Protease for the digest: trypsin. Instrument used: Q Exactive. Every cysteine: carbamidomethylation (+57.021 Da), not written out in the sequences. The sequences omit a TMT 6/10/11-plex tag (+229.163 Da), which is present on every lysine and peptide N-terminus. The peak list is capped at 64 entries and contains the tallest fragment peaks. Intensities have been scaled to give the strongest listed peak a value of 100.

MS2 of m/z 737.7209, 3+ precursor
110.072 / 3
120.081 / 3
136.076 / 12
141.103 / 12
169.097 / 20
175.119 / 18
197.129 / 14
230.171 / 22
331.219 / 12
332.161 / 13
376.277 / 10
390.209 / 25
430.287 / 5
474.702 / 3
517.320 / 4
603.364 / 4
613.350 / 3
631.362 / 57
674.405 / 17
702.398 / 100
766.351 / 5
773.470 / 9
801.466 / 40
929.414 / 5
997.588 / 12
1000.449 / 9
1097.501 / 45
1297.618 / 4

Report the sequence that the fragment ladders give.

The precursor at m/z 737.7209, charge 3+, has a neutral mass of 2210.141 Da.

y ions read from the C-terminal end; the starting point is water plus a proton (19.018):
y1 175.119: +156.101 = R
y3 390.209: +215.090 = a gap consistent with N + T, or Q + S
y(n) 766.351: +376.142 = unidentified residues
y(n) 929.414: +163.063 = Y
y(n) 1000.449: +71.035 = A
y(n) 1097.501: +97.052 = P
y(n) 1297.618: +200.117 = a gap consistent with L/I + S, or T + V
The whole peptide (MH+) lies 913.53 above the last y ion, matching unidentified residues

b-ion ladder, read starting at the N-terminus, from a single proton (1.007):
b1 331.219: +330.212 = T with the terminal +229.16
b2 430.287: +99.068 = V
b3 517.320: +87.033 = S
b4 631.362: +114.042 = N
b5 702.398: +71.036 = A
b6 801.466: +99.068 = V

Between the cleavages of b 801.466 and y 1297.618, by the precursor mass: 113.07 = L/I

That gives TVSNAVL(200.117 Da)PAY(376.142 Da)(215.090 Da)R; these steps do not settle the rest. Any L could be I.

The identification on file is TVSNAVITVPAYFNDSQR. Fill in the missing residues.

TV weighs 200.116, for the gap of 200.117.
FND weighs 376.138, for the gap of 376.142.
SQ weighs 215.091, for the gap of 215.090.
Total: 2210.153 Da calculated, 2210.141 Da from the precursor.

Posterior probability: 99%
Peak identities: [(702.398, "b5"), (631.362, "b4"), (1097.501, "y9"), (801.466, "b6"), (390.209, "y3"), (230.171, "whole tag"), (169.097, "internal PA"), (175.119, "y1"), (674.405, "a5"), (197.129, "internal VP"), (332.161, "internal PAY"), (997.588, "b8-18"), (141.103, "internal PA-28"), (331.219, "b1"), (136.076, "immonium Y"), (1000.449, "y8"), (773.470, "a6"), (929.414, "y7"), (766.351, "y6"), (430.287, "b2"), (517.320, "b3"), (1297.618, "y11"), (603.364, "a4"), (613.350, "b4-18"), (120.081, "immonium F")]